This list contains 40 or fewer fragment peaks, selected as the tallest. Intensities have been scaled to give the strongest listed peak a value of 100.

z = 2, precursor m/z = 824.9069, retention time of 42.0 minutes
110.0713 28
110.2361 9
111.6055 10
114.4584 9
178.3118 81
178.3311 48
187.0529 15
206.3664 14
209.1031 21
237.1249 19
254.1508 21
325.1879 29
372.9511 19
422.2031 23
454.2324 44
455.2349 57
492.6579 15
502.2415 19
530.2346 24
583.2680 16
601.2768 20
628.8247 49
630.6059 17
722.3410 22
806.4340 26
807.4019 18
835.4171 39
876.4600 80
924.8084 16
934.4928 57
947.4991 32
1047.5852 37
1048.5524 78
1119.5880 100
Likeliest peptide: SFSAHATAPAYGLAER (90%)
Elemental formula: C73H109N21O23; Calculated monoisotopic mass: 1647.8005 Da; Mass error: -0.8 ppm; Intensity explained: 40%; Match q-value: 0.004; Neutral mass: 1647.799 Da; Specificity: one end was not made by the enzyme; Order taken from the database: S1-A4, P9-R16
Ions assigned:
immonium H	110.0713
a5	502.2415
b5	530.2346
b6-H2O	583.2680
b6	601.2768
y12++	628.8247
y8	876.4600
y9	947.4991
y10	1048.5524
y11	1119.5880

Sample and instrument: Species in the dataset: Yarrowia lipolytica and Rhodotorula toruloides. Recorded for this sample: strain: IFO0880; material: cells; method: label-free data-dependent acquisition, Orbitrap Fusion Lumos. Digest: trypsin. Fragmentation was carried out by HCD.